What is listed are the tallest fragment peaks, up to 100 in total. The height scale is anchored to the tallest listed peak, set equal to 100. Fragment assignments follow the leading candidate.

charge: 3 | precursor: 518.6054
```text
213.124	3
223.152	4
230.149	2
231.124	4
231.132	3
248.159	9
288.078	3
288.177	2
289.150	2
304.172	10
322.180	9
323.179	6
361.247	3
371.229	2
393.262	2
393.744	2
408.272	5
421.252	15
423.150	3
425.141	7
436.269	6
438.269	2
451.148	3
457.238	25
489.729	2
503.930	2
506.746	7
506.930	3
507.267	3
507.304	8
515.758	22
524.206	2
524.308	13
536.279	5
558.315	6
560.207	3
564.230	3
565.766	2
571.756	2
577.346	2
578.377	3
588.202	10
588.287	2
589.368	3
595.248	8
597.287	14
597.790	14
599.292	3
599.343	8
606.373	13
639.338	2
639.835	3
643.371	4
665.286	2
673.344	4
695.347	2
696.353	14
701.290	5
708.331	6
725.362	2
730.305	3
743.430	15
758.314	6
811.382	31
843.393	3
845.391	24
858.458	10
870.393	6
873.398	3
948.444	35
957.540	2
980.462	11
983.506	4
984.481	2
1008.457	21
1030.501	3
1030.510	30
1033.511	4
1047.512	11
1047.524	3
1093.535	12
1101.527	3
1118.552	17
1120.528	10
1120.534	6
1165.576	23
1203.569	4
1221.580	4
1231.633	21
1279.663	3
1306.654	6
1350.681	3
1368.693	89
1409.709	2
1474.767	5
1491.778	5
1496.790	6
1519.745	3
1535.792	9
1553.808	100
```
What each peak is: y2+ = 248.159 | y3+ = 361.247 | y4+ = 524.308 | y5+ = 639.338 | y6+ = 696.353 | y7+ = 811.382 | y8+ = 948.444 | y9+ = 1047.512 | y10+ = 1118.552 | y11+ = 1231.633 | y12+ = 1368.693 | y13+ = 1496.790 | b3+ = 323.179 | b4+ = 436.269 | b5+ = 507.304 | b6+ = 606.373 | b7+ = 743.430 | b8+ = 858.458 | b10+ = 1030.510 | b10++ = 515.758 | b11++ = 597.287 | b12+ = 1306.654 | y2-H2O+ = 230.149 | y2-NH3+ = 231.132 | y10-NH3+ = 1101.527 | y12-H2O+ = 1350.681 | b10-H2O++ = 506.746 | b11-H2O++ = 588.287 | b13-H2O++ = 695.347 | a4+ = 408.272 | a6+ = 578.377 | p+ = 1553.808 | internal-HDGD = 425.141 | internal-DGDY = 451.148 | b11++ M+1 = 597.790
Best hit: GKHIAVHDGDYITK
Posterior probability: 0.99
Intensity explained: 60% | Backbone bonds with an ion: 12 of 13 | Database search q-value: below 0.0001 | Protein: DNA-directed RNA polymerase subunit beta' (rpoC, Q9AAU1) | Location: 1189-1202 | Order not shown by the fragments: T13-K14

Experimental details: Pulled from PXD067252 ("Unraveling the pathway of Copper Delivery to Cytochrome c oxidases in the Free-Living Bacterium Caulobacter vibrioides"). Species: Caulobacter vibrioides NA1000. Experimental condition: strain: NA1000; material: whole cells. Digest: trypsin. Acquired on timsTOF Pro.